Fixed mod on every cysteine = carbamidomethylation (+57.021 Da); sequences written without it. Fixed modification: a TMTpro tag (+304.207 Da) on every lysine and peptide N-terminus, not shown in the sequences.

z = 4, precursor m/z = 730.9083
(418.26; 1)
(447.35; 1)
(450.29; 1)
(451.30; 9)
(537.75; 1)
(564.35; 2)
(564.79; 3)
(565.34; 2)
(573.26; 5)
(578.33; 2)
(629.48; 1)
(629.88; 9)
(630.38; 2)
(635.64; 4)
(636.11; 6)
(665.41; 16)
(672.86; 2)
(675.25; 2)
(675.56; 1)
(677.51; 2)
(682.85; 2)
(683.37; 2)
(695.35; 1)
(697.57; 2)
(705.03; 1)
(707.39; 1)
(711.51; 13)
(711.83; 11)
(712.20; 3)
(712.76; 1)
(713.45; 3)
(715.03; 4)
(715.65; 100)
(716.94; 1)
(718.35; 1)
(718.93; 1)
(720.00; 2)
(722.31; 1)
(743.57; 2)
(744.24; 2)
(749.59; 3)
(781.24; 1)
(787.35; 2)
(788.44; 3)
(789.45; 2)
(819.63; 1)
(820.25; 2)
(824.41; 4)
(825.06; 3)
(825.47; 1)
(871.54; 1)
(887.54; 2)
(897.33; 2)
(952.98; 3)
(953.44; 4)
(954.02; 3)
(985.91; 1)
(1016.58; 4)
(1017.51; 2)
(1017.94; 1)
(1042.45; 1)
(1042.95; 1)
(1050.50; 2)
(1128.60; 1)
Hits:
- QLELVEPSGWIHVPLTDNHK (fairly high)
Formula: C121[13C]14H212N30[15N]4O37
Mass error: -2.1 ppm
Precursor neutral mass: 2919.604 Da
Interpreted peaks:
(418.26; 1) n/a
(447.35; 1) n/a
(450.29; 1) n/a
(451.30; 9) y1
(537.75; 1) n/a
(564.35; 2) n/a
(564.79; 3) y7++
(565.34; 2) n/a
(573.26; 5) n/a
(578.33; 2) n/a
(629.48; 1) n/a
(629.88; 9) n/a
(630.38; 2) n/a
(635.64; 4) n/a
(636.11; 6) n/a
(665.41; 16) n/a
(672.86; 2) n/a
(675.25; 2) n/a
(675.56; 1) n/a
(677.51; 2) n/a
(682.85; 2) n/a
(683.37; 2) n/a
(695.35; 1) n/a
(697.57; 2) n/a
(705.03; 1) n/a
(707.39; 1) n/a
(711.51; 13) n/a
(711.83; 11) y16+++
(712.20; 3) n/a
(712.76; 1) n/a
(713.45; 3) b10-H2O++
(715.03; 4) n/a
(715.65; 100) n/a
(716.94; 1) n/a
(718.35; 1) n/a
(718.93; 1) n/a
(720.00; 2) n/a
(722.31; 1) n/a
(743.57; 2) n/a
(744.24; 2) n/a
(749.59; 3) y17+++
(781.24; 1) n/a
(787.35; 2) n/a
(788.44; 3) b4
(789.45; 2) n/a
(819.63; 1) n/a
(820.25; 2) n/a
(824.41; 4) n/a
(825.06; 3) n/a
(825.47; 1) n/a
(871.54; 1) n/a
(887.54; 2) b5
(897.33; 2) n/a
(952.98; 3) y14++
(953.44; 4) n/a
(954.02; 3) n/a
(985.91; 1) n/a
(1016.58; 4) b6
(1017.51; 2) n/a
(1017.94; 1) n/a
(1042.45; 1) n/a
(1042.95; 1) n/a
(1050.50; 2) n/a
(1128.60; 1) n/a

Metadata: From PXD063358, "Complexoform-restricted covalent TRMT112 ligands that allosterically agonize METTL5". The sample analysed here came from Homo sapiens. Sample details: strain: Ramos; material: cells; extract: streptavidin enrichment of probe-labelled proteins (protein-directed ABPP); method: TMT multiplex, MS3, Orbitrap; multiplexed conditions: DMSO or competitors FWG-1A, FWG-1B, FWG-2A, FWG-2B (50 µM, 3 h) followed by alkyne probes FWG-3A, FWG-3B, FWG-4A, FWG-4B (10 µM, 1 h); fraction: 08. Proteolysis: trypsin. Note that fragmentation was by CID. Fragment masses are of low resolution, good to about 0.5 m/z.